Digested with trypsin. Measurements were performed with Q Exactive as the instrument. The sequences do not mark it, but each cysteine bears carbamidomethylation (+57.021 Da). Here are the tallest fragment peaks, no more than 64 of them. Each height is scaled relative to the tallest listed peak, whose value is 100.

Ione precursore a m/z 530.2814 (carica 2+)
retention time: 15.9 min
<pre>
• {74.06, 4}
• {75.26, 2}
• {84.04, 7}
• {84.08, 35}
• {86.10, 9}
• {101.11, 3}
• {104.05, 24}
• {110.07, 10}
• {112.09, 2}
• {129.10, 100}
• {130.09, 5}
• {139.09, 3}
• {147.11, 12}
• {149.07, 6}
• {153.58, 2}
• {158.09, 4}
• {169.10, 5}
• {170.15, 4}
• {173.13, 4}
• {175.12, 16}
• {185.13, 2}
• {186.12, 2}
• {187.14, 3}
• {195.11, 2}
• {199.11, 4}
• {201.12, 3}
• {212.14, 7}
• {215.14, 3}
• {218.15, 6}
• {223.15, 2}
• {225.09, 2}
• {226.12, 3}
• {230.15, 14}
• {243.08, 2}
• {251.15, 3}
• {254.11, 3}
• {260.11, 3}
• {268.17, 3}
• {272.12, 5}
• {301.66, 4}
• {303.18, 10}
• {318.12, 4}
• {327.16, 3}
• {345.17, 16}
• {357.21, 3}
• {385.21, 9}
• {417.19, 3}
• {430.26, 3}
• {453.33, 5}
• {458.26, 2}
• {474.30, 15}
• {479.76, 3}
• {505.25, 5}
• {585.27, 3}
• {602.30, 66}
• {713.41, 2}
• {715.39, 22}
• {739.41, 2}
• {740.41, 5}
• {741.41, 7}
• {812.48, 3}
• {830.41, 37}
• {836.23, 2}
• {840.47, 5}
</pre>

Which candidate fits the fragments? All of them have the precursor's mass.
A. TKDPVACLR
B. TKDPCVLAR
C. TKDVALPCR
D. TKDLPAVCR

Which one? D, TKDLPAVCR. b and y ions matched in the spectrum: 6 for A, 6 for B, 6 for C and 10 for D.

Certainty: almost certain, 99%
Labelled peaks: 602.30 (y5), 830.41 (y7), 84.08 (K-NH3 immonium), 715.39 (y6), 175.12 (y1), 345.17 (b3), 230.15 (b2), 86.10 (L/I immonium), 212.14 (b2-H2O), 505.25 (y4), 318.12 (y2-NH3), 158.09 (y1-NH3), 74.06 (a1), 301.66 (y5(2+)), 327.16 (b3-H2O), 585.27 (y5-NH3), 268.17 (internal PAV), 479.76 (y8(2+)), 430.26 (a4), 357.21 (internal KDL), 417.19 (y3-NH3), 101.11 (K immonium), 112.09 (R-NH3 immonium), 458.26 (b4)